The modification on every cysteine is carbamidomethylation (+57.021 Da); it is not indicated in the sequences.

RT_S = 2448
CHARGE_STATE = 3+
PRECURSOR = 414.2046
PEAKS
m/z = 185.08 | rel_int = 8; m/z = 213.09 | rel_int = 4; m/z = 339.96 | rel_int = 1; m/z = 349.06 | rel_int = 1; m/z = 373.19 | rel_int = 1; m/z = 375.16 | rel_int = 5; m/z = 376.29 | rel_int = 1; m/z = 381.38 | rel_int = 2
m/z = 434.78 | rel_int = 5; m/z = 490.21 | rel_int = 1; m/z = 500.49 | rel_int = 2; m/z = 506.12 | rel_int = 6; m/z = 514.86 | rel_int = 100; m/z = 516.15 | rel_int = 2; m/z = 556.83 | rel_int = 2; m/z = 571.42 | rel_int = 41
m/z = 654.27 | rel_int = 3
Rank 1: VLCYSKDARE 99%
Mods: only the fixed ones
Molecular formula: C52H85N15O18S
Explained intensity: 88%
Protein: Fatty acid synthase subunit alpha (fas2, Q10289)
Position in protein: 79-88
Protein's organism: Schizosaccharomyces pombe
Observed mass: 1239.592 Da
Order taken from the database: Y4-D7, A8-E10
Fragment matches:
y8^2+ 514.86
y9^2+ 571.42
a2 185.08
y3 375.16
y7^2+ 434.78
b2 213.09
y3 isotope 376.29

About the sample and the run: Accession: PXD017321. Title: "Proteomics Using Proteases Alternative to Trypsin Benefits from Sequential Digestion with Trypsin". The sample under study is from Schizosaccharomyces pombe OY26. Cells lysed in RIPA with protease inhibitors, short in-gel run on 4-12% Bis-Tris gel, reduction/alkylation, in-gel digestion (AspN or GluC, 16 h), C18 StageTip desalting; nanoLC C18 110 min gradient, Orbitrap Elite, top-20 CID in ion trap. Experimental condition: strain: oy26; material: whole cell lysate; extract: in-gel digest with GluC. Proteolysis was carried out with Glu-C. The peptide ions were fragmented by CID; the mass spectrometer was LTQ Orbitrap Elite. Fragment masses are of low resolution, good to about 0.5 m/z.